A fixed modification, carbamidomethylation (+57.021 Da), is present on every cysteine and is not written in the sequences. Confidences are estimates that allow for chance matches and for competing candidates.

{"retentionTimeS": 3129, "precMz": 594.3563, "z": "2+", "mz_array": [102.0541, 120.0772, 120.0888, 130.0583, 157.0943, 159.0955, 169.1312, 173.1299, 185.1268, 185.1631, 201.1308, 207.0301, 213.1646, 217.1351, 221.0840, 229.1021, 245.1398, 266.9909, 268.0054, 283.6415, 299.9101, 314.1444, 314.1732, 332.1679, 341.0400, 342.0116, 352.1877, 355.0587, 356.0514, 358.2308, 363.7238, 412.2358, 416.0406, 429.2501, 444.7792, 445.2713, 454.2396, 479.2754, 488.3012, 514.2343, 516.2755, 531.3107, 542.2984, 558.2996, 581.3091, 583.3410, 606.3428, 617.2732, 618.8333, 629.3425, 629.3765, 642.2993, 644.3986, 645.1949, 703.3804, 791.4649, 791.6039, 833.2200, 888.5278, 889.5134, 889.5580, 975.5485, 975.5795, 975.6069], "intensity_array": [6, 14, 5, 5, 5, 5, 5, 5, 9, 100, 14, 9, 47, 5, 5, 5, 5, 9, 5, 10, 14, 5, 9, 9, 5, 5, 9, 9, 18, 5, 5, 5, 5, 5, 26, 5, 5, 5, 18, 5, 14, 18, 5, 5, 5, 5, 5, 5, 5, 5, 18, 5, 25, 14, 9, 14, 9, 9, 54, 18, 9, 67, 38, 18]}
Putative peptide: VISPFLAELAK
Estimated confidence: 99%
Close rivals: none in contention
Modifications: none | Elemental formula: C57H94N12O15 | Monoisotopic mass: 1186.6962 Da | Error: +1.6 ppm | Cleavages seen: 5 of 10
Fragment ions: y5 (531.3107), y6 +L (644.3986), y7 +F (791.4649), y8 +P (888.5278), y8^2 (444.7792), y9 +S (975.5485), b2 +VI (213.1646), y2-NH3 (201.1308), y9-H2O^2 (479.2754), a2 (185.1631), internal LA (185.1268), internal LAE (314.1732), internal PFLA (429.2501), internal PFLAE (558.2996), imm. E (102.0541)

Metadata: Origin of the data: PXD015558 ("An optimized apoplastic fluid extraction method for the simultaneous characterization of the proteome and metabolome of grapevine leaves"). This sample is of Vitis vinifera origin. Conditions of this sample: material: leaf apoplastic fluid; extract: apoplastic proteins, methanol/ammonium acetate precipitated, in-gel trypsin digest. Protease for the digest: trypsin. Instrument used: TripleTOF 6600.